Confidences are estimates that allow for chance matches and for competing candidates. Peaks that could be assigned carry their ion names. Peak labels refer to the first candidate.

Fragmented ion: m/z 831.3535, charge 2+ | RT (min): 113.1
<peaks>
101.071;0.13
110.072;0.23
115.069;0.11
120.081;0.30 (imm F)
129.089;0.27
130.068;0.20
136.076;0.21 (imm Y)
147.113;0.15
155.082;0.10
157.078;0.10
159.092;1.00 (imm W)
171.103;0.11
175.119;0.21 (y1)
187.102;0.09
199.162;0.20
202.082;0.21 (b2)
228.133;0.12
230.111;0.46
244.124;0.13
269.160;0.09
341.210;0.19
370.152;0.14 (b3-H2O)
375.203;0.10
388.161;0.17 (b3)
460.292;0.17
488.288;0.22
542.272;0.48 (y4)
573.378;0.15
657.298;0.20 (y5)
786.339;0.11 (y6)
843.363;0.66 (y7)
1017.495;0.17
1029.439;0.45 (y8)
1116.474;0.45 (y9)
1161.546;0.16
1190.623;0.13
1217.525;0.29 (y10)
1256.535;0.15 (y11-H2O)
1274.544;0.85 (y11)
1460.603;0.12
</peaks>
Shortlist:
- NSWGTSWGEDGYFR (confidence 99%)
Mods: none; Molecular formula: C75H96N20O24; Monoisotopic mass: 1660.6906 Da; Precursor error: +1.1 ppm; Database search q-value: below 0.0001; Source protein: Dipeptidyl peptidase 1 (CTSC, A0A8V0XNR7)

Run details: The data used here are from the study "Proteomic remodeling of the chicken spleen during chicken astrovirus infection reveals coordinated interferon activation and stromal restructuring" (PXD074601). Sample species: Gallus gallus. Recorded for this sample: strain: specific-pathogen-free White Leghorn; material: spleen; time: 4 days post-infection. Proteins were subjected to digestion with trypsin. MS used: Q Exactive.